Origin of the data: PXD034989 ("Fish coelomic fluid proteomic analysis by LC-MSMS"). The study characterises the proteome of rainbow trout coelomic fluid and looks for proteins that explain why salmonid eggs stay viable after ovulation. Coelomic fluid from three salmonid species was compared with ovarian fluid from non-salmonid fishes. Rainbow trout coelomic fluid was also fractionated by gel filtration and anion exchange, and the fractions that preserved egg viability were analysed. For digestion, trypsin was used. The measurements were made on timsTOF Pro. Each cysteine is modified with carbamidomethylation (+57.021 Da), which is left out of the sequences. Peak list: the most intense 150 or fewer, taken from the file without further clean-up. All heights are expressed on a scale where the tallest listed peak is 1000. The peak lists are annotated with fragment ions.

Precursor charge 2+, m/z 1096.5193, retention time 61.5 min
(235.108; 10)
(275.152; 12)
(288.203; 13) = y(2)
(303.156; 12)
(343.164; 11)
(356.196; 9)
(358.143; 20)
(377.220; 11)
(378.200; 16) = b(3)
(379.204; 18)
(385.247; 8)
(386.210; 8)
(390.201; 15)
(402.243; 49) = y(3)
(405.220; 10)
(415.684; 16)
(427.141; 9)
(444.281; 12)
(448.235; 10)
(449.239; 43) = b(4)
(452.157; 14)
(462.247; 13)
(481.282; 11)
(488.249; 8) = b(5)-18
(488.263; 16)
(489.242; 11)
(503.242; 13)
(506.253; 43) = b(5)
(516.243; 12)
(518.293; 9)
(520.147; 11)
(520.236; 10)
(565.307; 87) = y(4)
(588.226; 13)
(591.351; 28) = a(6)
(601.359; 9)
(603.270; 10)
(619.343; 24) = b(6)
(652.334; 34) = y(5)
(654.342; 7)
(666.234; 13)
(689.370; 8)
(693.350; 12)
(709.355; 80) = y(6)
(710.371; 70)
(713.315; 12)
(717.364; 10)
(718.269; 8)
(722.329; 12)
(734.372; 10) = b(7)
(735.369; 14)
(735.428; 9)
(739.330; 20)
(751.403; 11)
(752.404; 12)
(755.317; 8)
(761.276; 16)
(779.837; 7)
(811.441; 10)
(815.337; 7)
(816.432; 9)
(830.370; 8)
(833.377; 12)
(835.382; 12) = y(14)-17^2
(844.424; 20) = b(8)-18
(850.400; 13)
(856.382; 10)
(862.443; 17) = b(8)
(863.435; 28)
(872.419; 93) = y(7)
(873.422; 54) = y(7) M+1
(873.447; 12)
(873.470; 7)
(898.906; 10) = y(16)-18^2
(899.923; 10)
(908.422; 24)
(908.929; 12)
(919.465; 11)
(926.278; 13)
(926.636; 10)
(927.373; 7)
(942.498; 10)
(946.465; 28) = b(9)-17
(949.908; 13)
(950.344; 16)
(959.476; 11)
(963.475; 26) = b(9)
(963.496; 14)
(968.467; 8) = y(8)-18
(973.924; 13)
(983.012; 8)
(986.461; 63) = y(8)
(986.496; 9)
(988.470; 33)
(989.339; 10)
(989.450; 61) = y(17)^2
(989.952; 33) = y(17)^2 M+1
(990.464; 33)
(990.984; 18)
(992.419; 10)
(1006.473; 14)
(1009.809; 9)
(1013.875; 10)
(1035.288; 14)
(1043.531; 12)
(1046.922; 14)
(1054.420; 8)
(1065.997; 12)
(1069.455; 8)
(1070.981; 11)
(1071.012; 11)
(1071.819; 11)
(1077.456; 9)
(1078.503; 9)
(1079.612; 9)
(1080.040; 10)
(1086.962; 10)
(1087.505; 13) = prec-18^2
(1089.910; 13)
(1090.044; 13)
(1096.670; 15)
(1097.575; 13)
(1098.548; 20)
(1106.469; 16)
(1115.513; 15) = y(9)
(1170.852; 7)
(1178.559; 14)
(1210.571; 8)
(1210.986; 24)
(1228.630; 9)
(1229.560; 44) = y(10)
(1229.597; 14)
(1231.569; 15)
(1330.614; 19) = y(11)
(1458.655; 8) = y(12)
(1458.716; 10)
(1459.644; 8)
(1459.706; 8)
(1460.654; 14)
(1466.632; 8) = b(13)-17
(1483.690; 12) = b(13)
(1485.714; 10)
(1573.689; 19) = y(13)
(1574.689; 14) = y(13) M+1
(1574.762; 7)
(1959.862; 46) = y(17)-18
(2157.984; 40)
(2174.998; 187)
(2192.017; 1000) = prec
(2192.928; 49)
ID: TLYAGIDQTNENYGSYNIR 0.99
Modified residues: none
Chemical formula: C95H142N26O34
Theoretical neutral mass: 2191.0182 Da
Intensity explained: 55%
Cleavages seen: 16 of 18
Observed mass: 2191.024 Da